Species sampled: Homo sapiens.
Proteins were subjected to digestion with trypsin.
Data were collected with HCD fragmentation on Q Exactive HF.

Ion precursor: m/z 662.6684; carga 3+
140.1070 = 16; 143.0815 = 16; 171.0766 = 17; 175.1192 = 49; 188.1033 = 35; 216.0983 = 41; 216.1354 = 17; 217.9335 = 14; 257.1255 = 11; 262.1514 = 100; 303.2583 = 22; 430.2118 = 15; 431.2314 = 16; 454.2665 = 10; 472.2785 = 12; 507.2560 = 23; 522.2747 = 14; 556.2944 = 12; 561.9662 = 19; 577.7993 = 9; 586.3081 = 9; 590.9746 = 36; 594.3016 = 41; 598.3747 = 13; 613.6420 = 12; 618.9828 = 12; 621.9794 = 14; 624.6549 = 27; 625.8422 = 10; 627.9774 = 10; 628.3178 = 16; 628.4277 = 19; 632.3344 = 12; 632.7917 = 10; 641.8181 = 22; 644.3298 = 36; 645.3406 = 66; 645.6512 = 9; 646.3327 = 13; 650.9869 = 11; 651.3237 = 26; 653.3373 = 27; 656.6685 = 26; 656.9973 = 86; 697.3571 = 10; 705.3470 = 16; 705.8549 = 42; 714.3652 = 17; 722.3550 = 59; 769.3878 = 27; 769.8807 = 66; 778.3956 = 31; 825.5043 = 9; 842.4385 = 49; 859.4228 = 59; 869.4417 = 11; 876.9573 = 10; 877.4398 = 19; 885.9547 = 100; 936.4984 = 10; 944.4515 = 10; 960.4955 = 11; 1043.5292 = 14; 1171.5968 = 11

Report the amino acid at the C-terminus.
Arginine, symbol R.

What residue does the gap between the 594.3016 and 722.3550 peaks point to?
A residue mass of 128.0586, that of glutamine (Q), matches the observed gap of 128.0534.

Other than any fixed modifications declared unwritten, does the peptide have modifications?
Yep: propionylation on K9.

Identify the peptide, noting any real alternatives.
NTSKQQQQK[+56.0262]HQYQQR, probability 90%

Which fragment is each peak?
175.12	y(1)
594.30	y(4)
722.36	y(5)
859.42	y(6)
430.21	y(6)^2
1043.53	y(7)
522.27	y(7)^2
1171.60	y(8)
586.31	y(8)^2
714.37	y(10)^2
842.44	y(12)^2
885.95	y(13)^2
590.97	y(13)^3
624.65	y(14)^3
216.10	b(2)
431.23	b(4)
778.40	b(12)^2
577.80	y(8)-17^2
641.82	y(9)-17^2
705.85	y(10)-17^2
876.96	y(13)-18^2
877.44	y(13)-17^2
769.39	b(12)-18^2
769.88	b(12)-17^2
188.10	a(2)
656.67	precursor-18^3
657.00	precursor-17^3
216.14	internal-SK
257.13	internal-QQ